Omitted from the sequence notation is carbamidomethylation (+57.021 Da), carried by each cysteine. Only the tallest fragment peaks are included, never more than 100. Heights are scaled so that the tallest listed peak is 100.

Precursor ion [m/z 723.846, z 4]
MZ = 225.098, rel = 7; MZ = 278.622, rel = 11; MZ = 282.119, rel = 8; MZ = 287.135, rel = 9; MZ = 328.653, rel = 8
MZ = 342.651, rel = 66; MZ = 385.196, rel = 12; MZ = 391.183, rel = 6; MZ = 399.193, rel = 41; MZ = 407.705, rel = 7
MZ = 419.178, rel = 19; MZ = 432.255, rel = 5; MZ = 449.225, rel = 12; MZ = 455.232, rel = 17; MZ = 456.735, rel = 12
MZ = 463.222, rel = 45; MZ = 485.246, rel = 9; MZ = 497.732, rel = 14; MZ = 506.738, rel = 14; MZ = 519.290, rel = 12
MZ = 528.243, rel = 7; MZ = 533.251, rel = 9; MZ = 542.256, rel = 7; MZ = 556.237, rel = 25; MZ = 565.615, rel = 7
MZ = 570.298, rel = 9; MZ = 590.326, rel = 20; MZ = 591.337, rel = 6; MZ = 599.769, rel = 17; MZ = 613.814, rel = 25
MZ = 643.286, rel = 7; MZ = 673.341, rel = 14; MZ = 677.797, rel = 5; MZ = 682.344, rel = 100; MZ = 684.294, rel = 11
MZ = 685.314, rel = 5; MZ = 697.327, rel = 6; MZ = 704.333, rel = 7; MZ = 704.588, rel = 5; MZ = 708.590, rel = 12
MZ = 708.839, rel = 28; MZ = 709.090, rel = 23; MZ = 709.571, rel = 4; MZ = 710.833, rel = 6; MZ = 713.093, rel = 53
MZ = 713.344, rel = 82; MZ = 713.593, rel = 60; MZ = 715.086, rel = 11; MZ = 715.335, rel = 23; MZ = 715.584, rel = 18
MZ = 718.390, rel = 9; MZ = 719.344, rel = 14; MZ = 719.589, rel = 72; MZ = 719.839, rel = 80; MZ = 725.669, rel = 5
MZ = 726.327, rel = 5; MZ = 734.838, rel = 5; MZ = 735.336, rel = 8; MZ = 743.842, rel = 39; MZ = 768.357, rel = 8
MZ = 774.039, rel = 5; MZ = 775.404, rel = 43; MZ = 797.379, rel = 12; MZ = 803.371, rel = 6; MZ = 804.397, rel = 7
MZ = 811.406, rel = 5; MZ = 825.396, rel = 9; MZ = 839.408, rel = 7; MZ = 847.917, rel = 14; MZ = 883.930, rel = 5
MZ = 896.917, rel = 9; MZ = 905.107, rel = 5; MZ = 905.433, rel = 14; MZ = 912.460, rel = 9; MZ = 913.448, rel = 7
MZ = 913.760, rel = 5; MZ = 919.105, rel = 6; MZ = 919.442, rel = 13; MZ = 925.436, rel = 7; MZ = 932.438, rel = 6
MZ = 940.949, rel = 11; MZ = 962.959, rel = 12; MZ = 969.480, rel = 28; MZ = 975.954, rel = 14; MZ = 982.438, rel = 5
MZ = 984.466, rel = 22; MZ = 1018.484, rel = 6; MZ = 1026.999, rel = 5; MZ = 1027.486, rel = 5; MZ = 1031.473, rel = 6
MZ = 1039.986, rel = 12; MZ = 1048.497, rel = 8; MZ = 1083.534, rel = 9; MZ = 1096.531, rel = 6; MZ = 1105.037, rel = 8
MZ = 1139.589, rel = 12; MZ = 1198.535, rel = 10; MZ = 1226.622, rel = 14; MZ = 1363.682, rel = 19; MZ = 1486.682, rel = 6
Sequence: HGSHHQLQSADSSR[Deamidated]HSGIGHGQASSAVR
Reliability: strong
Cleavages seen: 21 of 27 | Protein: Filaggrin (FLG, P20930) | Residues: 2005-2032 | Protein's organism: Homo sapiens | Neutral mass: 2891.355 Da | Order not fixed by the main ion series: G2-S3, S13-R14, G17-I18, S25-R28
Assignments: 225.098 = internal SH; 278.622 = b5++; 282.119 = b3+; 287.135 = internal QSA; 342.651 = b6++; 391.183 = a4+; 399.193 = b7++; 419.178 = b4+; 432.255 = y4+; 455.232 = y14+++; 456.735 = y9++; 463.222 = b8++; 485.246 = y10++; 497.732 = b9-H2O++; 506.738 = b9++; 519.290 = y5+; 528.243 = a5+; 533.251 = b10-H2O++; 542.256 = b10++; 556.237 = b5+; 565.615 = y17+++; 570.298 = y12++; 590.326 = y6+; 599.769 = b11++; 613.814 = y13++; 643.286 = b12++; 673.341 = y14-H2O++; 677.797 = b13-H2O++; 682.344 = y14++; 684.294 = b6+; 718.390 = y7+; 719.344 = precursor-H2O++++; 719.589 = precursor-NH3++++; 719.839 = precursor-NH3++++ M+1; 725.669 = b21+++; 768.357 = b22+++; 775.404 = y8+; 797.379 = b7+; 804.397 = y16++; 825.396 = y24+++; 839.408 = y17-NH3++; 847.917 = y17++; 896.917 = y18-NH3++; 905.433 = y18++; 912.460 = y9+; 919.105 = y27+++; 919.442 = y27+++ M+1; 925.436 = b8+; 932.438 = y19-NH3++; 940.949 = y19++; 969.480 = y10+; 975.954 = y20-NH3++; 982.438 = b19-NH3++; 984.466 = y20++; 1039.986 = y21-NH3++; 1048.497 = y21++; 1096.531 = y22-NH3++; 1105.037 = y22++; 1139.589 = y12+; 1198.535 = b11+; 1226.622 = y13+; 1363.682 = y14+

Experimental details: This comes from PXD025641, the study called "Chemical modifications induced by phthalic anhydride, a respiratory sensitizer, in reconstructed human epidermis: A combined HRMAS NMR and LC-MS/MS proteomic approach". Organism(s): Homo sapiens. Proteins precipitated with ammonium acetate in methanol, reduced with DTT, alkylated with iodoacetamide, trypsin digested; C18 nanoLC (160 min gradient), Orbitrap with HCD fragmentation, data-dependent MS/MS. The sample: material: reconstructed human epidermis. The proteins were cleaved with trypsin. Instrument used: Q Exactive HF.